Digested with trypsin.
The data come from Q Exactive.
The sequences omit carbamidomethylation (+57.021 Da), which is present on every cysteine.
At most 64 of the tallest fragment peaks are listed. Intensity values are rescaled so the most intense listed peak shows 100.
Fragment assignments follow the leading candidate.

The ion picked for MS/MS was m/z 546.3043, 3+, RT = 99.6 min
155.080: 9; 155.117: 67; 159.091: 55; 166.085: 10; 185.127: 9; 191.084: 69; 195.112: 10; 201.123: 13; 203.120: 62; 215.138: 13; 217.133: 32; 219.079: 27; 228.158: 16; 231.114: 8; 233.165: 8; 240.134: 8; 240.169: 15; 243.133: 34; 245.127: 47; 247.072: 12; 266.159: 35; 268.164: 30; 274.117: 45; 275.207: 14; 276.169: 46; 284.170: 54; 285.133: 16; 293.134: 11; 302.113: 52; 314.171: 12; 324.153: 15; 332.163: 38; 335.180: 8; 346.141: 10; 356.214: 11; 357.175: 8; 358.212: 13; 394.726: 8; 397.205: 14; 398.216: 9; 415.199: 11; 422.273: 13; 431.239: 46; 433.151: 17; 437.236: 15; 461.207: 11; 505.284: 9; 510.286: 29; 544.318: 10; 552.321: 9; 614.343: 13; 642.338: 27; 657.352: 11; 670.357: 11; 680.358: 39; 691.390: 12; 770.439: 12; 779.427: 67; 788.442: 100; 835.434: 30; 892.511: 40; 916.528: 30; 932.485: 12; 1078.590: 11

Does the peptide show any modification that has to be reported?
Yes, it bears oxidation on M1.

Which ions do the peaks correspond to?
284.170  y2
431.239  y3
544.318  y4
691.390  y5
788.442  y6
394.726  y6++
916.528  y7
219.079  b2
332.163  b3
461.207  b4
266.159  y2-H2O
155.080  b2-CH4SO
268.164  b3-CH4SO
397.205  b4-CH4SO
191.084  a2
314.171  internal-ALE
356.214  internal-LEL
358.212  internal-PFI
398.216  internal-IFH
642.338  internal-PFIFH

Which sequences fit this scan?
M(ox)ALELFKPFIFHK
Confidence: very high

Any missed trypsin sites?
Missed sites: 0.

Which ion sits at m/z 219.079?
It is b2 at m/z 219.079: the first 2 residues (MA), charge 1+.

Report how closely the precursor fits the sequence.
Calc. m/z 546.3022, error +3.9 ppm.

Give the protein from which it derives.
DNA-directed RNA polymerase subunit beta' (rpoC, A0A0K2G9J9, Nitrospira moscoviensis), residues 373 to 385; it is shared, with other genes numbering 1.